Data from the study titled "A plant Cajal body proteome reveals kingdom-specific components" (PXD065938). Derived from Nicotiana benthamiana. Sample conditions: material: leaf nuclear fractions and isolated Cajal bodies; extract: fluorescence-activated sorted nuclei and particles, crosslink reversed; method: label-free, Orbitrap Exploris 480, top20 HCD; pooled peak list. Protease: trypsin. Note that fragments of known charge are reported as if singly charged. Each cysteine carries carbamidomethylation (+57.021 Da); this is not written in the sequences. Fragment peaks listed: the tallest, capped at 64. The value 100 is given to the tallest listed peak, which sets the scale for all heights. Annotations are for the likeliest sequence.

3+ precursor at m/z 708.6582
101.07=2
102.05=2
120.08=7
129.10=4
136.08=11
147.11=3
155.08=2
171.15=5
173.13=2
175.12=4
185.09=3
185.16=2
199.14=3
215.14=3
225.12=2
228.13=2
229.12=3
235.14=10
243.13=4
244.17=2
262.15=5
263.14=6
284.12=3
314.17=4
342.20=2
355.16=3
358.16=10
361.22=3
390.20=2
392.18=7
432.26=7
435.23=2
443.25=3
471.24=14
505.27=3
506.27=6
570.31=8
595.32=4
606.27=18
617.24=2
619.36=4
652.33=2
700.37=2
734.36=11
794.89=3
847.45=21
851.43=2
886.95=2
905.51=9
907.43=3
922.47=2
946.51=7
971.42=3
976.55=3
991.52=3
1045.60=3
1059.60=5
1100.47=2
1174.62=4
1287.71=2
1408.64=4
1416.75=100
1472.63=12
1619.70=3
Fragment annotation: y1 = 175.12; y2 = 262.15; y3 = 361.22; y4 = 432.26; y5 = 595.32; y8 = 971.42; y9 = 1100.47; y13 = 1472.63; y14 = 1619.70; b2 = 263.14; b3 = 392.18; b4 = 505.27; b5 = 652.33; y8-CH4SO = 907.43; y13-CH4SO = 1408.64; a2 = 235.14; internal VEL = 342.20; internal ELF = 390.20; internal PSSTED = 617.24; immonium E = 102.05; immonium F = 120.08; immonium Y = 136.08
Interpretation: YVELFPSSTEDM[Oxidation]NYAVSR [high, 99%]
Elemental formula: C93H138N22O33S
Calculated monoisotopic mass: 2122.9517 Da
Mass error: +0.5 ppm
Matched intensity: 26%